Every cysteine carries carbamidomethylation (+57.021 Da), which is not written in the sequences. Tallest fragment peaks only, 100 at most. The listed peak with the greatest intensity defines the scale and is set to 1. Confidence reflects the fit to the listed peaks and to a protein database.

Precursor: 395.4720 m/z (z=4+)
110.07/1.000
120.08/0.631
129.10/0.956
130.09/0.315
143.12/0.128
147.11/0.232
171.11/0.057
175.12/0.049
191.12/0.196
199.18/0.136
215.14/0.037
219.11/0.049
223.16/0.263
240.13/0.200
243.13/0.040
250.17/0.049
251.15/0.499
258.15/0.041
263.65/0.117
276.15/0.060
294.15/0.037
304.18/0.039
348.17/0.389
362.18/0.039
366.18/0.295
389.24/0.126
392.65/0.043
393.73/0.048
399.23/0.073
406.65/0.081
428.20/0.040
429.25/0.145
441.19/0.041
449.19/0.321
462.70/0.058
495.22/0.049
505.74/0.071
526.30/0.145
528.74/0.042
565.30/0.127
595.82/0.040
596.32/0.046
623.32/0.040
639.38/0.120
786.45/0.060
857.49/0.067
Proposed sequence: HLDEKVAFLHLEK - 0.99
Modifications: none | Theoretical neutral mass: 1577.8566 Da | Cleavages seen: 11 of 12 | Source protein: Adenosylhomocysteinase (ahcY, Q9ABH0) | Position in protein: 420-432 | Measured neutral mass: 1577.859 Da
Marked peaks: immonium H 110.07; immonium F 120.08; y1-H2O 129.10; y1-NH3 130.09; VA-CO internal 143.12; y1 147.11; VA internal 171.11; AF-CO internal 191.12; LE-CO internal 215.14; AF internal 219.11; a2 223.16; LE internal 243.13; b2 251.15; y2-H2O 258.15; y4^2 263.65; y2 276.15; b3-H2O 348.17; b3 366.18; y3 389.24; y6^2 393.73; y7^2 429.25; b4 495.22; y4 526.30; b10^2 595.82; b5 623.32; y5 639.38; y6 786.45; y7 857.49

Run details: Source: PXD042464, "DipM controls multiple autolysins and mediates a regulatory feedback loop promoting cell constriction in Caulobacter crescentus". The origin of the sample is Caulobacter vibrioides. Sample details: strain: NA1000 derivative; material: cells; extract: anti-FLAG co-immunoprecipitation after formaldehyde crosslinking. Proteins were subjected to digestion with trypsin. Peptides were fragmented with HCD and the spectra were recorded on Q Exactive Plus.